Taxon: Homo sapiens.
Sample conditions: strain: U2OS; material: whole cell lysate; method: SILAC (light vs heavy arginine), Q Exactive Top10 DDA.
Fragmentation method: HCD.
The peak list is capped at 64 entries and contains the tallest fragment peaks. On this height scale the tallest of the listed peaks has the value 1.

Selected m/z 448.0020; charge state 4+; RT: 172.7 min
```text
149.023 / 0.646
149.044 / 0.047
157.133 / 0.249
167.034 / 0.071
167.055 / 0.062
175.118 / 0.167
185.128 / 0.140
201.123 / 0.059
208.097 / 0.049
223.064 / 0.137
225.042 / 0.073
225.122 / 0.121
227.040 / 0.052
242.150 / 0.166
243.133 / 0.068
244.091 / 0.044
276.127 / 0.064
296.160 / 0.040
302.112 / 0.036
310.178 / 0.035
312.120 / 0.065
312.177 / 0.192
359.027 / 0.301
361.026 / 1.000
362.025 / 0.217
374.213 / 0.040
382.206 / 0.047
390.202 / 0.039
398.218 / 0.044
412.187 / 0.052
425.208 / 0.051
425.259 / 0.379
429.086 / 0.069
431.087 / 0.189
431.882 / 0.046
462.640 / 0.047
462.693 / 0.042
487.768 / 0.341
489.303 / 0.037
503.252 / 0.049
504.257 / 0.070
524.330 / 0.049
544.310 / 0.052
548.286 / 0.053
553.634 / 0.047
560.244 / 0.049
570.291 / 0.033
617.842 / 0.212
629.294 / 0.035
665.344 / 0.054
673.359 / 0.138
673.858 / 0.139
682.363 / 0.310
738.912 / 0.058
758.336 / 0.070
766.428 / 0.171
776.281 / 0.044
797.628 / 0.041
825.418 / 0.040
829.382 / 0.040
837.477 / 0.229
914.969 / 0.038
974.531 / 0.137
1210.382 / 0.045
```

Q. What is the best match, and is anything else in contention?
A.
1. LQALEFLHANQVIHR | secure, 99%

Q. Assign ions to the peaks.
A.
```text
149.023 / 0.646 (?)
149.044 / 0.047 (?)
157.133 / 0.249 (?)
167.034 / 0.071 (?)
167.055 / 0.062 (?)
175.118 / 0.167 (y1)
185.128 / 0.140 (?)
201.123 / 0.059 (?)
208.097 / 0.049 (?)
223.064 / 0.137 (?)
225.042 / 0.073 (?)
225.122 / 0.121 (b2-NH3)
227.040 / 0.052 (?)
242.150 / 0.166 (b2)
243.133 / 0.068 (?)
244.091 / 0.044 (?)
276.127 / 0.064 (?)
296.160 / 0.040 (b3-NH3)
302.112 / 0.036 (?)
310.178 / 0.035 (?)
312.120 / 0.065 (?)
312.177 / 0.192 (y2)
359.027 / 0.301 (?)
361.026 / 1.000 (?)
362.025 / 0.217 (?)
374.213 / 0.040 (?)
382.206 / 0.047 (?)
390.202 / 0.039 (int(LEF))
398.218 / 0.044 (int(FLH))
412.187 / 0.052 (?)
425.208 / 0.051 (?)
425.259 / 0.379 (y3)
429.086 / 0.069 (?)
431.087 / 0.189 (?)
431.882 / 0.046 (?)
462.640 / 0.047 (?)
462.693 / 0.042 (?)
487.768 / 0.341 (y8^2)
489.303 / 0.037 (?)
503.252 / 0.049 (?)
504.257 / 0.070 (?)
524.330 / 0.049 (y4)
544.310 / 0.052 (y9^2)
548.286 / 0.053 (?)
553.634 / 0.047 (?)
560.244 / 0.049 (?)
570.291 / 0.033 (?)
617.842 / 0.212 (y10^2)
629.294 / 0.035 (?)
665.344 / 0.054 (?)
673.359 / 0.138 (y11-H2O^2)
673.858 / 0.139 (b12-H2O^2)
682.363 / 0.310 (y11^2)
738.912 / 0.058 (y12^2)
758.336 / 0.070 (?)
766.428 / 0.171 (y6)
776.281 / 0.044 (?)
797.628 / 0.041 (?)
825.418 / 0.040 (?)
829.382 / 0.040 (?)
837.477 / 0.229 (y7)
914.969 / 0.038 (?)
974.531 / 0.137 (y8)
1210.382 / 0.045 (?)
```

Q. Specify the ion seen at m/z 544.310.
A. m/z 544.310 is labelled y9^2, which refers to the last 9 residues (LHANQVIHR), charge 2+.